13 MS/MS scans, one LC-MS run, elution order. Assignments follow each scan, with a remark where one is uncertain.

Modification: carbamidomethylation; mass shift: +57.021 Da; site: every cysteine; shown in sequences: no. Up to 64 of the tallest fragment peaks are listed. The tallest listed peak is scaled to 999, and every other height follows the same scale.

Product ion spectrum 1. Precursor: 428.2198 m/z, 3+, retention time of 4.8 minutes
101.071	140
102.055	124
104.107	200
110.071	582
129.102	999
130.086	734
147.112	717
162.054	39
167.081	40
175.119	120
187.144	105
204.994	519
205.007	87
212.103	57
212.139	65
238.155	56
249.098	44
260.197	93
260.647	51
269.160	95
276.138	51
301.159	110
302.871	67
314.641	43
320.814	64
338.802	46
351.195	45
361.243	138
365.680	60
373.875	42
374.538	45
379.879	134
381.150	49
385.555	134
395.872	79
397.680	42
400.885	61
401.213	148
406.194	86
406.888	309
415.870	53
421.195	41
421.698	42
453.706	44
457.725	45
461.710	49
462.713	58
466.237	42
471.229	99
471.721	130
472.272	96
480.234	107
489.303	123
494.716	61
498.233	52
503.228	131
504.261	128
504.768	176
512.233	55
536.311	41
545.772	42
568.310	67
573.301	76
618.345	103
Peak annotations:
147.11 y1 +K
260.20 y2 +I
361.24 y3 +T
489.30 y4 +Q
618.35 y5 +E
504.26 y8^2 +KNM(ox)
568.31 y9^2 +K
276.14 b2 +M(ox)K
397.68 b6^2
461.71 b7^2 +Q
512.23 b8^2 +T
129.10 y1-H2O
130.09 y1-NH3
472.27 y4-NH3
301.16 y5-NH3^2
536.31 y9-CH4SO^2
212.14 b2-CH4SO
503.23 b8-H2O^2
406.89 parent-CH4SO^3
101.07 imm(Q)
102.06 imm(E)
Candidate peptides: {"M(ox)KKNM(ox)EQTIK": "99%"}
Monoisotopic mass: 1281.6421 Da
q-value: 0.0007

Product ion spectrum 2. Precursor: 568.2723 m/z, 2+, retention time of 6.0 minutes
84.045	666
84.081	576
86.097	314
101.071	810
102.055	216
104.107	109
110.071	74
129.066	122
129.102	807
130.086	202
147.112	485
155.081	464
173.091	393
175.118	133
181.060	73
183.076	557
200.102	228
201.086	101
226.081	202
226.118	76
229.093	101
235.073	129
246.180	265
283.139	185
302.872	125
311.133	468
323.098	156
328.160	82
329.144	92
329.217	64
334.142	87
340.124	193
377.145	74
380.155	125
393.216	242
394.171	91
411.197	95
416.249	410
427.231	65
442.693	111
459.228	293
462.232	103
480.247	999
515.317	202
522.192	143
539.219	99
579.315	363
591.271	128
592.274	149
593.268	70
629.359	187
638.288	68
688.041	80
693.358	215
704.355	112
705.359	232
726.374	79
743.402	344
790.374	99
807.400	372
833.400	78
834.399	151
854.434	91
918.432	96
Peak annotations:
147.11 y1 +K
246.18 y2 +V
393.22 y3 +M(ox)
480.25 y4 +S
579.32 y5 +V
693.36 y6 +N
807.40 y7 +N
201.09 b2 +EA
329.14 b3 +Q
129.10 y1-H2O
130.09 y1-NH3
329.22 y3-CH4SO
416.25 y4-CH4SO
462.23 y4-H2O
515.32 y5-CH4SO
629.36 y6-CH4SO
743.40 y7-CH4SO
790.37 y7-NH3
918.43 y8-NH3
459.23 y8-H2O^2
183.08 b2-H2O
311.13 b3-H2O
539.22 b5-H2O
638.29 b6-H2O
102.06 a1
173.09 a2
328.16 int NNV
334.14 int VSM(ox)
84.05 imm(E-H2O)
84.08 imm(K-NH3)
101.07 imm(Q)
Candidate peptides: {"EAQNNVSM(ox)VK": "99%"}
Monoisotopic mass: 1134.5339 Da
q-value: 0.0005

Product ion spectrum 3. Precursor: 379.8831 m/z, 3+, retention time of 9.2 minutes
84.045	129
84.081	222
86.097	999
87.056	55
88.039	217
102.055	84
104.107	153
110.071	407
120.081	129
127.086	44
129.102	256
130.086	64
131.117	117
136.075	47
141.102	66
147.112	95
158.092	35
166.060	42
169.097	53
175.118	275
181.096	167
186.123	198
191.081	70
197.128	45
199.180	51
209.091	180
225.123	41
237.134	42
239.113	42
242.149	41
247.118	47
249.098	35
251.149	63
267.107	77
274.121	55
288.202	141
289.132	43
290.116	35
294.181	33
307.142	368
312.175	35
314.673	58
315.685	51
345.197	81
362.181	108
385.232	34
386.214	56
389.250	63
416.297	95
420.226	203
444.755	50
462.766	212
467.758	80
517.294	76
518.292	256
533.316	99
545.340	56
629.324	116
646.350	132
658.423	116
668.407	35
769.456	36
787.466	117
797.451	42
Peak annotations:
175.12 y1 +R
288.20 y2 +I
416.30 y3 +K
545.34 y4 +E
658.42 y5 +L
787.47 y6 +E
462.77 y7^2 +H
158.09 y1-NH3
769.46 y6-H2O
385.23 y6-H2O^2
87.06 a1
186.12 a2
84.05 imm(E-H2O)
84.08 imm(K-NH3)
86.10 imm(L/I)
102.06 imm(E)
110.07 imm(H)
Candidate peptides: {"NVHELEKIR": "99%"}
Monoisotopic mass: 1136.6302 Da
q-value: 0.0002

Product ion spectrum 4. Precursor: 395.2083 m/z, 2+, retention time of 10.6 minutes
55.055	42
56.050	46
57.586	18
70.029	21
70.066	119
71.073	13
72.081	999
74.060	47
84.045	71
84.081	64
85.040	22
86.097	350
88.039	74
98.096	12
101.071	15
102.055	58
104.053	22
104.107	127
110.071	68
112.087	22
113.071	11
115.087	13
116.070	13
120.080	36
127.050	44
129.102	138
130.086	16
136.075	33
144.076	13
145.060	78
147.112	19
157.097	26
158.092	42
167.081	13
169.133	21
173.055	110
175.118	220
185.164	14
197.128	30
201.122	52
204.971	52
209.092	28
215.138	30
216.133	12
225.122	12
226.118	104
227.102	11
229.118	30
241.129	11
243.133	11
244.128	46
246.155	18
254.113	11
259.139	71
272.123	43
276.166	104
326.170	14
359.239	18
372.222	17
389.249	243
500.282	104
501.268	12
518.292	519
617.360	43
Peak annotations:
175.12 y1 +R
276.17 y2 +T
389.25 y3 +L
518.29 y4 +E
617.36 y5 +V
173.06 b2 +DG
272.12 b3 +V
158.09 y1-NH3
259.14 y2-NH3
372.22 y3-NH3
500.28 y4-H2O
501.27 y4-NH3
254.11 b3-H2O
88.04 a1
145.06 a2
244.13 a3
129.10 int GV-CO
157.10 int GV
197.13 int LT-H2O
201.12 int VE-CO
215.14 int LT
225.12 int EL-H2O
229.12 int VE
243.13 int EL
72.08 imm(V)
74.06 imm(T)
84.05 imm(E-H2O)
86.10 imm(L/I)
102.06 imm(E)
112.09 imm(R-NH3)
Candidate peptides: {"DGVELTR": "99%"}
Monoisotopic mass: 788.4028 Da
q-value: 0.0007

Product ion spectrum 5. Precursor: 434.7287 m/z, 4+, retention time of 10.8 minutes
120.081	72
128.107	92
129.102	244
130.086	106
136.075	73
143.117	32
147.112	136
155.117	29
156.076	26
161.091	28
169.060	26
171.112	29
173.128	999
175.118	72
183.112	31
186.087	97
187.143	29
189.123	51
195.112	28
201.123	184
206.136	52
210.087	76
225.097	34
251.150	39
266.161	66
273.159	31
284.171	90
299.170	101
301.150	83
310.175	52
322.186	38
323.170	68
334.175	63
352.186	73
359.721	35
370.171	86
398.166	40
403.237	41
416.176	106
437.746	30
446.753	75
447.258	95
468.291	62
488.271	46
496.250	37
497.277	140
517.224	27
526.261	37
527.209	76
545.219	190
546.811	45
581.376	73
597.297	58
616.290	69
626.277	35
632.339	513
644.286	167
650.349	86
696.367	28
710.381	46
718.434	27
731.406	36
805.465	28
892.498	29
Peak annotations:
147.11 y1 +K
284.17 y2 +H
468.29 y4 +AI
581.38 y5 +L
718.43 y6 +H
359.72 y6^2
805.47 y7 +S
403.24 y7^2
892.50 y8 +S
446.75 y8^2
497.28 y9^2 +T
546.81 y10^2 +V
301.15 b3 +KGD
416.18 b4 +D
545.22 b5 +E
644.29 b6 +V
129.10 y1-H2O
130.09 y1-NH3
266.16 y2-H2O
437.75 y8-H2O^2
488.27 y9-H2O^2
398.17 b4-H2O
527.21 b5-H2O
626.28 b6-H2O
273.16 a3
517.22 a5
616.29 a6
322.19 int HLA
Candidate peptides: {"KGDDEVVTSSHLAIHK": "99%"}
Monoisotopic mass: 1734.8901 Da
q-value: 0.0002

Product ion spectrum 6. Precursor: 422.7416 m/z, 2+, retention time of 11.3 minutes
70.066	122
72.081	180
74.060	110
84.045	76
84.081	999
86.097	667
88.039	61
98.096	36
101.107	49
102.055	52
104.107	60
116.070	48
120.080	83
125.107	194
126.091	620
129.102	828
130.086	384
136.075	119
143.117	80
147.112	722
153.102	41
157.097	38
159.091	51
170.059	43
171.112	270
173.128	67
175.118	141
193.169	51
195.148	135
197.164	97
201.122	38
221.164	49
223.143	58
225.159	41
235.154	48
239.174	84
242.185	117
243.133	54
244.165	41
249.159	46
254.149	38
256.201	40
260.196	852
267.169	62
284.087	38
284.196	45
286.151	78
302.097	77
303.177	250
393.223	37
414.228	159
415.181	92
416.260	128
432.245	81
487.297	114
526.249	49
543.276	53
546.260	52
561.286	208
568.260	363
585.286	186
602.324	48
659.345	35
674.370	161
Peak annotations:
147.11 y1 +K
260.20 y2 +I
432.25 y4 +GD
585.29 b6
129.10 y1-H2O
130.09 y1-NH3
242.19 y2-H2O
414.23 parent-NH3^2
84.08 imm(K-NH3)
86.10 imm(L/I)
88.04 imm(D)
101.11 imm(K)
Candidate peptides: {"IADLGDIK": "60%"}

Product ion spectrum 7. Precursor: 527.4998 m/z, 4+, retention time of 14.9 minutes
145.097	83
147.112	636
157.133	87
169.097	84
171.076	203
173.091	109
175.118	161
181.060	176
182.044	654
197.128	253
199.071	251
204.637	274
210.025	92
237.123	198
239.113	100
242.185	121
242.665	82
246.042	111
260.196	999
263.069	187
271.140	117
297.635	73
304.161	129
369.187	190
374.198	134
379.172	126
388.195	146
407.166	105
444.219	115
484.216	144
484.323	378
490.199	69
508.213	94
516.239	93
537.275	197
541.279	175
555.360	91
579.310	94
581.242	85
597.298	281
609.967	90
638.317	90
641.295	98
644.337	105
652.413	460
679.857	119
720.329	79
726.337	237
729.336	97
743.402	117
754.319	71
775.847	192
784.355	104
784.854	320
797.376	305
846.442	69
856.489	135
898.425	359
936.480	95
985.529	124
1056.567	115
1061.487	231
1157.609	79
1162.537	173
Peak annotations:
147.11 y1 +K
260.20 y2 +I
743.40 y6
856.49 y7 +L
985.53 y8 +E
1056.57 y9 +A
1157.61 y10 +T
579.31 y10^2
263.07 b2 +DM(ox)
242.19 y2-H2O
199.07 b2-CH4SO
369.19 int DRP
484.22 int DRPD
Candidate peptides: {"DM(ox)QGTHTYTAELDRPDIK": "90%"}
Monoisotopic mass: 2105.9688 Da
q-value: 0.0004

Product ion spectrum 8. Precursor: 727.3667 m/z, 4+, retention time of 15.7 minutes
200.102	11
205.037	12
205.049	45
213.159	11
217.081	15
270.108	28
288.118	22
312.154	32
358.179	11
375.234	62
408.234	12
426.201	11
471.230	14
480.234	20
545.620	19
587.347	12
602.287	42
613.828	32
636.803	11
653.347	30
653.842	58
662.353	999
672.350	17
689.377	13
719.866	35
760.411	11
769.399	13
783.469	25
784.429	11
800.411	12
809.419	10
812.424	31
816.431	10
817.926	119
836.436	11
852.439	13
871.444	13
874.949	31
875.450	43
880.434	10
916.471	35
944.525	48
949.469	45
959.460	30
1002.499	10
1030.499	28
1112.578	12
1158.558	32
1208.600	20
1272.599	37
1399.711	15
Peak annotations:
375.23 y3 +VTR
916.47 y8
613.83 y11^2 +PGR
662.35 y12^2 +P
719.87 y13^2 +D
769.40 y14^2 +V
817.93 y15^2 +P
545.62 y15^3
874.95 y16^2 +N
288.12 b3 +ASE
602.29 b6 +ASR
812.42 b8 +PI
959.46 b9 +M(ox)
480.23 b9^2
1030.50 b10 +A
1158.56 b11 +Q
1272.60 b12 +N
636.80 b12^2
653.35 y12-H2O^2
653.84 y12-NH3^2
809.42 y15-NH3^2
270.11 b3-H2O
471.23 b9-H2O^2
1208.60 b12-CH4SO
784.43 a8
1002.50 a10
200.10 int AQ
217.08 int SE
312.15 int PVD
358.18 int PIM(ox)
408.23 int PPGR
426.20 int NPVD
875.45 y16^2 iso1
Candidate peptides: {"ASEASRPIM(ox)AQNPVDPPGRPEVTDVTR": "99%"}
Monoisotopic mass: 2905.4352 Da
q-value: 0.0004

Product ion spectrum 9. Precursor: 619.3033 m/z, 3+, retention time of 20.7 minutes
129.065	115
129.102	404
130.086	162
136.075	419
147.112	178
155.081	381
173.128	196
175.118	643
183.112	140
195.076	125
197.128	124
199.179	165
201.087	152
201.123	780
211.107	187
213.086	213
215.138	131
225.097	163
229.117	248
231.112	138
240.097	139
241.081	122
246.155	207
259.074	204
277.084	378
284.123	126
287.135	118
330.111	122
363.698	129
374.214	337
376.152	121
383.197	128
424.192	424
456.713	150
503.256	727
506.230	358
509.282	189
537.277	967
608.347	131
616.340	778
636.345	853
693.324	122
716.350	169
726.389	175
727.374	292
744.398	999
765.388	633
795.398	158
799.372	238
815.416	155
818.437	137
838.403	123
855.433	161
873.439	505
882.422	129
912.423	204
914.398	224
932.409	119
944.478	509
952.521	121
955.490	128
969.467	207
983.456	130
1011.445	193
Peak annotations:
175.12 y1 +R
246.16 y2 +A
374.21 y3 +Q
503.26 y4 +E
616.34 y5 +L
744.40 y6 +Q
873.44 y7 +E
944.48 y8 +A
225.10 b2 +HS
424.19 b4 +QA
537.28 b5 +L
636.35 b6 +V
765.39 b7 +E
383.20 b7^2
912.42 b8 +M(ox)
456.71 b8^2
983.46 b9 +A
726.39 y6-H2O
727.37 y6-NH3
363.70 y6-H2O^2
855.43 y7-H2O
509.28 a5
608.35 a6
201.09 int AE
201.12 int VE-CO
211.11 int VE-H2O
229.12 int VE
259.07 int EM(ox)-H2O
277.08 int EM(ox)
287.14 int SQA
376.15 int VEM(ox)
Candidate peptides: {"HSQALVEM(ox)AEQLEQAR": "99%"}
Monoisotopic mass: 1854.8894 Da
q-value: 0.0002

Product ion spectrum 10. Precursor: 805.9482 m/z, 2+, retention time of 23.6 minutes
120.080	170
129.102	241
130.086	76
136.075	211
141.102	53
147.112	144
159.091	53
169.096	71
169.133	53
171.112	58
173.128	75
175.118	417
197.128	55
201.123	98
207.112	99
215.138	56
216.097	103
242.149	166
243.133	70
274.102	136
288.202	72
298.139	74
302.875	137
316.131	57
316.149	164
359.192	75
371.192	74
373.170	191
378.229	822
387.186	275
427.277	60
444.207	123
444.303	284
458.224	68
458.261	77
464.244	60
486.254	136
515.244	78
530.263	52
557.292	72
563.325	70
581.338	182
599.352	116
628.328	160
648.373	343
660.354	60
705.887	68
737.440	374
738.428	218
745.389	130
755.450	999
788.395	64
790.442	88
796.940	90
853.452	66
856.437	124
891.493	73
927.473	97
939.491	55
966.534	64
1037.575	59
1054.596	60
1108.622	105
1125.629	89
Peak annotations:
175.12 y1 +R
444.30 y3 +LR
755.45 y6 +PVD
1054.60 y9 +ALD
1125.63 y10 +A
563.33 y10^2
648.37 y12^2 +AV
705.89 y13^2 +D
201.12 b2 +IS
316.15 b3 +D
387.19 b4 +A
486.25 b5 +V
557.29 b6 +A
628.33 b7 +A
856.44 b9 +LD
427.28 y3-NH3
737.44 y6-H2O
738.43 y6-NH3
853.45 y7-NH3
966.53 y8-NH3
1037.58 y9-NH3
298.14 b3-H2O
173.13 a2
359.19 a4
458.26 a5
796.94 parent-H2O^2
169.13 int PV-CO
171.11 int AV
197.13 int PV
242.15 int AVA
274.10 int SDA
371.19 int AALD
373.17 int SDAV
581.34 int PVDLR
Candidate peptides: {"ISDAVAALDPVDLRR": "99%"}
Monoisotopic mass: 1609.8788 Da
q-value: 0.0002

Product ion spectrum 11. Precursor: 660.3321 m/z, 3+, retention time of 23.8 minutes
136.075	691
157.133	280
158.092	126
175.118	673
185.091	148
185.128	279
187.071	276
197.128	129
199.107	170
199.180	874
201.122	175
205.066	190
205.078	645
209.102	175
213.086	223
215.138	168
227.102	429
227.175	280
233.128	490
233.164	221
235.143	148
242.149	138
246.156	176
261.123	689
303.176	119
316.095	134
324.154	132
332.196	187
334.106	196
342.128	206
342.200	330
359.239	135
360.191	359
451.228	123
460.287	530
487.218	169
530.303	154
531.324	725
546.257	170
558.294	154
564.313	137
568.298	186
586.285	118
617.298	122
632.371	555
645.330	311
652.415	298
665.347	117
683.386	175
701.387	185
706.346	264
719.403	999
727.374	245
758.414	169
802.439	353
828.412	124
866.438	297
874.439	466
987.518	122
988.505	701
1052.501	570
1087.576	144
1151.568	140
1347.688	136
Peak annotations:
175.12 y1 +R
246.16 y2 +A
359.24 y3 +L
460.29 y4 +T
531.32 y5 +A
632.37 y6 +T
719.40 y7 +S
866.44 y8 +M(ox)
1052.50 y10 +GE
1151.57 y11 +V
706.35 y13^2 +PY
227.18 b2 +LL
342.20 b3 +D
568.30 b5 +PE
665.35 b6 +P
828.41 b7 +Y
158.09 y1-NH3
701.39 y7-H2O
802.44 y8-CH4SO
988.51 y10-CH4SO
1087.58 y11-CH4SO
1347.69 y13-CH4SO
199.18 a2
157.13 int LA-CO
185.09 int DP-CO
185.13 int LA
187.07 int GE
197.13 int TL-H2O
199.11 int PE-CO
213.09 int DP
215.14 int TL
227.10 int PE
233.13 int PY-CO
261.12 int PY
316.10 int GEM(ox)-H2O
324.15 int PEP
334.11 int GEM(ox)
342.13 int DPE
360.19 int PYV
487.22 int PEPY
546.26 int PYVGE
586.29 int PEPYV
136.08 imm(Y)
Candidate peptides: {"LLDPEPYVGEM(ox)STATLAR": "99%"}
Monoisotopic mass: 1977.9717 Da
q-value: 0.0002

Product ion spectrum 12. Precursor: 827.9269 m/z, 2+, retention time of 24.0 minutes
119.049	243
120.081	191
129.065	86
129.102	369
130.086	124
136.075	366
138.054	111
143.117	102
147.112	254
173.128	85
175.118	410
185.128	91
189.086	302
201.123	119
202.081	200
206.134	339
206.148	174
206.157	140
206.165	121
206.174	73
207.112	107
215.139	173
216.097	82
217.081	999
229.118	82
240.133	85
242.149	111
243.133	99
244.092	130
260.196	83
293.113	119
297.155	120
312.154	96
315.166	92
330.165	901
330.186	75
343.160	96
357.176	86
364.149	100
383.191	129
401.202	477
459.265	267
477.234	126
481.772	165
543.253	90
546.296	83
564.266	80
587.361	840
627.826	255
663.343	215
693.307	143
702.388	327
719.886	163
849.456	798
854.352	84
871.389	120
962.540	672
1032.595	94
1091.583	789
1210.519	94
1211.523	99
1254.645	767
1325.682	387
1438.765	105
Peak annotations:
175.12 y1 +R
459.27 y4 +GQV
587.36 y5 +K
702.39 y6 +D
849.46 y7 +F
962.54 y8 +I
481.77 y8^2
1091.58 y9 +E
546.30 y9^2
1254.65 y10 +Y
627.83 y10^2
1325.68 y11 +A
663.34 y11^2
1438.77 y12 +L
719.89 y12^2
217.08 b2 +SE
330.17 b3 +L
401.20 b4 +A
564.27 b5 +Y
693.31 b6 +E
312.15 b3-H2O
383.19 b4-H2O
189.09 a2
185.13 int LA
215.14 int EL-CO
243.13 int EL
293.11 int YE
364.15 int AYE
477.23 int ELAY
120.08 imm(F)
136.08 imm(Y)
Candidate peptides: {"SELAYEIFDKGQVR": "99%"}
Monoisotopic mass: 1653.8362 Da
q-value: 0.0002

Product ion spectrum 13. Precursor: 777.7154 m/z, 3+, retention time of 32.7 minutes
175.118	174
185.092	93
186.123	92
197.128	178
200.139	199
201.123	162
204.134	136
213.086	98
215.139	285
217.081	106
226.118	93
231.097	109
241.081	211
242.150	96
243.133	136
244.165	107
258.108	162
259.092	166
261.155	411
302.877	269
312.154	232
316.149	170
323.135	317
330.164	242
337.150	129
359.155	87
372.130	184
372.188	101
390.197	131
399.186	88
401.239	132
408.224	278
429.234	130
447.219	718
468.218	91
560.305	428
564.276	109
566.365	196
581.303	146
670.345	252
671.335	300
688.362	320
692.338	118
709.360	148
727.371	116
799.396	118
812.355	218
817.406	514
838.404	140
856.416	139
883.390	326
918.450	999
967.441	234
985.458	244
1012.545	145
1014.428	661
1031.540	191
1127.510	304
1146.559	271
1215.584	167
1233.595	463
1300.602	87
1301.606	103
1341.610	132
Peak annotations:
204.13 y2 +GK
261.16 y3 +G
390.20 y4 +E
447.22 y5 +G
560.31 y6 +L
688.36 y7 +Q
817.41 y8 +E
918.45 y9 +T
1031.54 y10 +L
1146.56 y11 +D
1233.60 y12 +S
372.19 b3 +ENK
727.37 b6 +NLQ
856.42 b7 +E
985.46 b8 +E
1300.60 b11 +ISD
186.12 y2-H2O
670.35 y7-H2O
671.34 y7-NH3
799.40 y8-H2O
1215.58 y12-H2O
468.22 b4-H2O
581.30 b5-H2O
709.36 b6-H2O
838.40 b7-H2O
967.44 b8-H2O
197.13 int LT-H2O
201.12 int IS
213.09 int TE-H2O
215.14 int LT
231.10 int TE
241.08 int EE-H2O
242.15 int LQ
243.13 int EI
258.11 int QE
259.09 int EE
312.15 int EIS-H2O
316.15 int ISD
330.16 int EIS
359.16 int TEQ
429.23 int ISDL
1301.61 b11 iso1
Candidate peptides: {"ENKNLQEEISDLTEQLGEGGK": "99%"}
Monoisotopic mass: 2330.1238 Da
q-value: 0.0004

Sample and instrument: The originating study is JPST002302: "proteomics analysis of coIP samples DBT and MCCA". Organism: Mus musculus. Experimental condition: genotype: wild type; treatment: anti-MCCA antibody pull-down. Digestion enzyme: trypsin. The mass spectrometer used was Q Exactive, with HCD as the fragmentation method.